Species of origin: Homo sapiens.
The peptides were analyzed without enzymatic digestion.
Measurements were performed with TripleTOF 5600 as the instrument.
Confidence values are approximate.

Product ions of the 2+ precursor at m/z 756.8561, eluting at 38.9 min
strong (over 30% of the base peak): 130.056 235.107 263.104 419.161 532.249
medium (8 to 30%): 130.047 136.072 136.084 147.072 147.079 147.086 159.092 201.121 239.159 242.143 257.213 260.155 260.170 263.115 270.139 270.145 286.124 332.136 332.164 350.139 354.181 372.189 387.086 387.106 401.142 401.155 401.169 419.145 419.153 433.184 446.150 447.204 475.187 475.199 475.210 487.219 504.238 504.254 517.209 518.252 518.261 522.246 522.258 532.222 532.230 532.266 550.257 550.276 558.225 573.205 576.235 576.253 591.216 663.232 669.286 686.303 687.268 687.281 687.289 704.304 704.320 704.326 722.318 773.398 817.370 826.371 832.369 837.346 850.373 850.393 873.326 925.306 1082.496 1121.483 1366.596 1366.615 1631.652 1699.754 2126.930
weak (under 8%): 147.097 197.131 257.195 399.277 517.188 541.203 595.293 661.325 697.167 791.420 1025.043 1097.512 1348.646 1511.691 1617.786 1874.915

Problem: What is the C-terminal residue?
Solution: Glutamine, i.e. Q.

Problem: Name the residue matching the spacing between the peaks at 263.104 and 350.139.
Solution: The two peaks differ by 87.035; this matches serine (S), residue mass 87.032.

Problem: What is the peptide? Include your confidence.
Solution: DFSSIIQTCSGNIQ
Assignment confidence: 0.99

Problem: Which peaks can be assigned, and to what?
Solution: 147.079 (y(1) +Q), 518.261 (y(5)), 722.318 (y(7) +TC), 850.373 (y(8) +Q), 263.104 (b(2) +DF), 350.139 (b(3) +S), 550.257 (b(5) +SI), 1082.496 (b(10)), 1366.615 (b(13) +GNI), 704.304 (y(7)-H2O), 832.369 (y(8)-H2O), 419.153 (b(4)-H2O), 532.249 (b(5)-H2O), 773.398 (b(7)-H2O), 1121.483 (b(11)-H2O), 1348.646 (b(13)-H2O), 235.107 (a(2)), 522.258 (a(5)), 372.189 (int(SGNI))

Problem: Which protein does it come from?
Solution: Syntaxin-12 (STX12, Q86Y82), residues 21 to 34.

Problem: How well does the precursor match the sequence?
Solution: Taking 756.8536 as the calculated m/z, the error equals +3.3 ppm.

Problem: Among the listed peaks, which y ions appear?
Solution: y1, y5, y7 and y8.